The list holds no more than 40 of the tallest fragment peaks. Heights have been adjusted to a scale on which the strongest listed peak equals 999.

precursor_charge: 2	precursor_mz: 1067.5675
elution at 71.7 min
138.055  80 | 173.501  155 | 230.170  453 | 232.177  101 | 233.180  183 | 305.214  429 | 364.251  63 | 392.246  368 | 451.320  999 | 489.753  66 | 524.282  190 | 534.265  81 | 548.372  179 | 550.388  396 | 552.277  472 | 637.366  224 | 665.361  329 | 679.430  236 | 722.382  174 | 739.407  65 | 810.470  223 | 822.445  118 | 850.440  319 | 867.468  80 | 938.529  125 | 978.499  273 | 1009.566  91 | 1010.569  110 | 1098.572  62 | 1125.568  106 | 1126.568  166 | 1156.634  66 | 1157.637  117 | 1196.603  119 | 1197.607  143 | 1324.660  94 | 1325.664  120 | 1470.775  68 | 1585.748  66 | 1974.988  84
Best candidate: [TMTpro]-SC[Carbamidomethyl]IGQQFAQMEVK[TMTpro] (prob. 99%)
Modifications: a TMTpro tag on the N-terminus, carbamidomethylation on C2 and a TMTpro tag on K13
Chemical formula: C80[13C]14H154N20[15N]4O27S2
Theoretical neutral mass: 2133.1208 Da
Precursor mass error: -0.2 ppm
Bond coverage: 12 of 12
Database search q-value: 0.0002
Protein: Cholesterol 24-hydroxylase (Cyp46a1_predicted, A6KBG0)
Protein positions: 339-351
Organism: Rattus norvegicus
Order taken from the database: none
Fragment annotation:
mz,ion
305.214,intact tag
364.251,a1
392.246,b1
451.320,y1
524.282,a2
534.265,b2-H2O
550.388,y2
552.277,b2
637.366,a3
665.361,b3
679.430,y3
722.382,b4
810.470,y4
822.445,a5
850.440,b5
938.529,y5
978.499,b6
1009.566,y6
1010.569,y6 iso1
1125.568,b7
1156.634,y7
1196.603,b8
1197.607,b8 iso1
1324.660,b9
1325.664,b9 iso1

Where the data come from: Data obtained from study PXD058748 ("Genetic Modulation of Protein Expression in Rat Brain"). The sample analysed here came from Rattus norvegicus. enzyme=trypsin. Tandem mass spectra were obtained on Orbitrap Fusion by means of HCD fragmentation.